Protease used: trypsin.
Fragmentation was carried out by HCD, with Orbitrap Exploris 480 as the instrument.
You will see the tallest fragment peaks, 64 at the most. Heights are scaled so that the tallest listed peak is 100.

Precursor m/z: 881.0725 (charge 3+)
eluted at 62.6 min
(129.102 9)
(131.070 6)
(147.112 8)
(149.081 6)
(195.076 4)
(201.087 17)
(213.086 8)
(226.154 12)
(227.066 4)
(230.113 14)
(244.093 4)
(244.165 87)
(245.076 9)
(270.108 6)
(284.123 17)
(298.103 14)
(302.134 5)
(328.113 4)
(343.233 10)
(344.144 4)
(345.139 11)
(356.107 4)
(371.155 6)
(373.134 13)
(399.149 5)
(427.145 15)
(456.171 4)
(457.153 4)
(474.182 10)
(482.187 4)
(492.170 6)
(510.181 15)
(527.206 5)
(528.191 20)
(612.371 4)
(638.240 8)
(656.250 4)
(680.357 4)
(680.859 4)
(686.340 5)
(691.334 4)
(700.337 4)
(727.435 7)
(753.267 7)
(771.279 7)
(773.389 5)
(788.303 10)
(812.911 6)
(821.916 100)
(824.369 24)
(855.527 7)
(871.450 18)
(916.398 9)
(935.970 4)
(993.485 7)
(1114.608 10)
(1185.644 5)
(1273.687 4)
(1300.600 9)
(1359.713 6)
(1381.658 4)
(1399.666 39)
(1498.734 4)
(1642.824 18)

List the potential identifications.
(-17.03)-QDAETQDEVPGESSAGSDKPSTVVPK [near certain, 99%]

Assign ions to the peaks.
[(147.11, "y1+ +K"), (244.17, "y2+ +P"), (343.23, "y3+ +V"), (727.44, "y7+"), (855.53, "y8+ +K"), (1114.61, "y11+ +GSD"), (1185.64, "y12+ +A"), (1359.71, "y14+ +SS"), (680.36, "y14++"), (773.39, "y16++ +GE"), (1642.82, "y17+ +P"), (821.92, "y17++"), (871.45, "y18++ +V"), (935.97, "y19++ +E"), (993.49, "y20++ +D"), (227.07, "b2+ +(-17.03)-QD"), (298.10, "b3+ +A"), (427.15, "b4+ +E"), (528.19, "b5+ +T"), (656.25, "b6+ +Q"), (771.28, "b7+ +D"), (129.10, "y1-H2O+"), (226.15, "y2-H2O+"), (612.37, "y6-H2O+"), (812.91, "y17-H2O++"), (510.18, "b5-H2O+"), (638.24, "b6-H2O+"), (753.27, "b7-H2O+"), (270.11, "a3+"), (399.15, "a4+"), (201.09, "int AE"), (230.11, "int TQ"), (244.09, "int QD"), (245.08, "int DE"), (284.12, "int PGE"), (302.13, "int AET"), (344.14, "int DEV"), (345.14, "int TQD"), (371.16, "int PGES"), (373.13, "int QDE"), (474.18, "int ETQD"), (680.86, "y14++ M+1")]

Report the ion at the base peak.
m/z 821.916 is assigned as y17++, that is, the last 17 residues (PGESSAGSDKPSTVVPK), charge 2+.

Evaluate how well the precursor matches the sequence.
m/z (calc) = 881.0752; error = -3.1 ppm.